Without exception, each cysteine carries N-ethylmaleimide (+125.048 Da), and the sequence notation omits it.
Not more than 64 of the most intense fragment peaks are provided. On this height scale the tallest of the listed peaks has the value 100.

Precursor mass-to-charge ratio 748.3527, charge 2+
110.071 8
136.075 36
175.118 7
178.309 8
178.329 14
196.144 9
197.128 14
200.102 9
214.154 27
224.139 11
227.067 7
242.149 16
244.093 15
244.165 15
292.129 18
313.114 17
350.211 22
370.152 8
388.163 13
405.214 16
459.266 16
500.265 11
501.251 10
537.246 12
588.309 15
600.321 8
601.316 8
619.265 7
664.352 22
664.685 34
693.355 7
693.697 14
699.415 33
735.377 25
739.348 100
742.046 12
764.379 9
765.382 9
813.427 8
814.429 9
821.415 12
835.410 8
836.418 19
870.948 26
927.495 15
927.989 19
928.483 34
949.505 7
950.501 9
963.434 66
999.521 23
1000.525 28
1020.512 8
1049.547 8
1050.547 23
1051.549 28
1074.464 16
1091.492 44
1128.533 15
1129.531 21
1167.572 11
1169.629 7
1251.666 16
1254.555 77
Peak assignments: y1 = 175.118, y4 = 459.266, y5 = 588.309, y6 = 735.377, y7 = 963.434, y8 = 1091.492, y9 = 1254.555, b2 = 242.149, b3 = 405.214, y8-NH3 = 1074.464, y8-H2O^2 = 537.246, y9-NH3^2 = 619.265, b2-H2O = 224.139, a2 = 214.154, prec-H2O^2 = 739.348, YQ internal = 292.129, immonium Y = 136.075
Suggested sequence: QLYQCFEANVR - very strong, 99%
Modifications: only the fixed ones | Formula: C66H98N18O20S | Precursor error: -1.1 ppm | Bonds covered: 7 of 10 | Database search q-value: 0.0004 | Precursor neutral mass: 1494.691 Da | Order not fixed by the main ion series: Q1-L2, A8-V10

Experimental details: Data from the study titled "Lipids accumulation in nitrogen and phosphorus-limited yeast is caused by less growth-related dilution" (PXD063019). Species listed for the study: Yarrowia lipolytica and Rhodotorula toruloides. Sample details: strain: IFO0880; material: cells; method: label-free data-dependent acquisition, Orbitrap Fusion Lumos. Proteins were subjected to digestion with trypsin. Fragmentation was done with HCD.